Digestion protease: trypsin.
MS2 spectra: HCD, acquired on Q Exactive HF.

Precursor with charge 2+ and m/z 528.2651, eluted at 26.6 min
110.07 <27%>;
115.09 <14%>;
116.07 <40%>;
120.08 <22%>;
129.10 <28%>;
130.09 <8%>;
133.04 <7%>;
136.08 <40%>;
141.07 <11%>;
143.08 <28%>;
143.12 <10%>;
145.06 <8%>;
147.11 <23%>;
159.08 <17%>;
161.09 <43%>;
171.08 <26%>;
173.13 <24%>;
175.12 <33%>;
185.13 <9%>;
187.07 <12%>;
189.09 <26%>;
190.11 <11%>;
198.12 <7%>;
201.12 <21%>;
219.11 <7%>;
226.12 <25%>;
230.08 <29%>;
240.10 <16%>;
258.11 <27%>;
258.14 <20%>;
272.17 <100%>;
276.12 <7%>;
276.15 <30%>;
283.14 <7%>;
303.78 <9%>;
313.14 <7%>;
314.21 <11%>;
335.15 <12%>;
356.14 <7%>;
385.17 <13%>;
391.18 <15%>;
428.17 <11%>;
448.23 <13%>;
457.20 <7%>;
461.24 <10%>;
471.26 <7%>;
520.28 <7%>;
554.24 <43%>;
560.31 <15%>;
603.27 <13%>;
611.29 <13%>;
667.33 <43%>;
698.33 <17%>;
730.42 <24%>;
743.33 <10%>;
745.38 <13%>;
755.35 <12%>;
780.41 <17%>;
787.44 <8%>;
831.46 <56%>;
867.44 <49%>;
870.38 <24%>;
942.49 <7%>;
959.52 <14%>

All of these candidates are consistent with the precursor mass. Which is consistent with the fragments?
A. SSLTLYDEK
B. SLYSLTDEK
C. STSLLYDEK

STSLLYDEK, listed as C.

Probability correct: 0.99
Explained peaks: y1-H2O at 129.10, y1-NH3 at 130.09, imm. Y at 136.08, y1 at 147.11, a2 at 161.09, b2-H2O at 171.08, b2 at 189.09, b3-H2O at 258.11, y2-H2O at 258.14, b3 at 276.12, y2 at 276.15, internal SLL at 314.21, y3 at 391.18, y4 at 554.24, y5 at 667.33, y6 at 780.41, y7 at 867.44